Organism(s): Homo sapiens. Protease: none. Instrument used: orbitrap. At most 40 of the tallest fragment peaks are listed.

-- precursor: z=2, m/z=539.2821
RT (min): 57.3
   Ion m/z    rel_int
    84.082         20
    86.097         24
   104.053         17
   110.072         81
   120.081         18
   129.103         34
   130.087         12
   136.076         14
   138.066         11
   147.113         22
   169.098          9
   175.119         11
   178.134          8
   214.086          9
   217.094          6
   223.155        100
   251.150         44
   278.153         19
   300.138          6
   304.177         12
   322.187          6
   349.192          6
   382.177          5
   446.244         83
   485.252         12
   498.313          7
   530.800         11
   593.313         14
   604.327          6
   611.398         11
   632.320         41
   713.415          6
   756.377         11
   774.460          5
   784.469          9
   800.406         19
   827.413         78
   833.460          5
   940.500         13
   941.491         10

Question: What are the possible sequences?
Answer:
* HIAYFPAMK - firm

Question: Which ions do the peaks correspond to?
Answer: 84.082 K-NH3 immonium | 86.097 L/I immonium | 104.053 M immonium | 110.072 H immonium | 120.081 F immonium | 129.103 y1-H2O | 130.087 y1-NH3 | 136.076 Y immonium | 147.113 y1 | 169.098 internal PA | 223.155 a2 | 251.150 b2 | 278.153 y2 | 300.138 internal PAM | 304.177 b3-H2O | 322.187 b3 | 349.192 y3 | 382.177 internal AYF | 446.244 y4 | 485.252 b4 | 593.313 y5 | 604.327 a5 | 632.320 b5 | 756.377 y6 | 800.406 b7 | 827.413 y7 | 940.500 y8

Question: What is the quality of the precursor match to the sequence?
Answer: Calculated m/z 539.2811 implies an error of +1.8 ppm.

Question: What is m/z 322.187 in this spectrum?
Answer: The peak at m/z 322.187 belongs to b3, i.e. the first 3 residues (HIA), charge 1+.

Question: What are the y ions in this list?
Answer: y1, y2, y3, y4, y5, y6, y7 and y8.

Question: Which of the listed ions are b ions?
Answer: b2, b3, b4, b5 and b7.